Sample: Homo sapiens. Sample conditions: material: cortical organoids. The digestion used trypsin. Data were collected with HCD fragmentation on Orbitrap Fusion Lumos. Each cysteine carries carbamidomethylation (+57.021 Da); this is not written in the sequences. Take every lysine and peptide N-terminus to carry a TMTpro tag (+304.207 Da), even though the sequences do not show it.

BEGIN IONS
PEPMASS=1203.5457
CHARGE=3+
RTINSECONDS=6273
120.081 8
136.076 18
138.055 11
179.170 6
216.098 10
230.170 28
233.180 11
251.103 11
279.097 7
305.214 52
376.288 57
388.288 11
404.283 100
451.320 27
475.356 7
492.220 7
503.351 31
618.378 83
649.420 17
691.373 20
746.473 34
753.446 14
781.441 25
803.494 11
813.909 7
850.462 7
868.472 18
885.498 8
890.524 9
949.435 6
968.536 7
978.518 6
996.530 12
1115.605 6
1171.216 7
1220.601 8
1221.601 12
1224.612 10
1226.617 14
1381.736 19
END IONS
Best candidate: VVDYSQFQES[Phospho]DDADEDYGRDSGPPTK
Reliability: strong
Alternative assignments: -
Molecular formula: C139[13C]14H229N34[15N]4O60P | Monoisotopic mass: 3607.6125 Da | Mass error: +0.8 ppm | Protein: Nuclear ubiquitous casein and cyclin-dependent kinase substrate 1 (NUCKS1, Q9H1E3) | Measured neutral mass: 3607.615 Da
Assigned peaks: 120.08 is immonium F, 136.08 is immonium Y, 216.10 is internal SQ, 251.10 is internal YS, 279.10 is internal DY, 305.21 is cleaved tag, 376.29 is a1, 404.28 is b1, 451.32 is y1, 475.36 is a2, 492.22 is internal DYGR, 503.35 is b2, 618.38 is b3, 649.42 is y3, 691.37 is y10++, 746.47 is y4, 753.45 is a4, 781.44 is b4, 803.49 is y5, 850.46 is b5-H2O, 868.47 is b5, 890.52 is y6, 968.54 is a6, 978.52 is b6-H2O, 996.53 is b6, 1381.74 is y10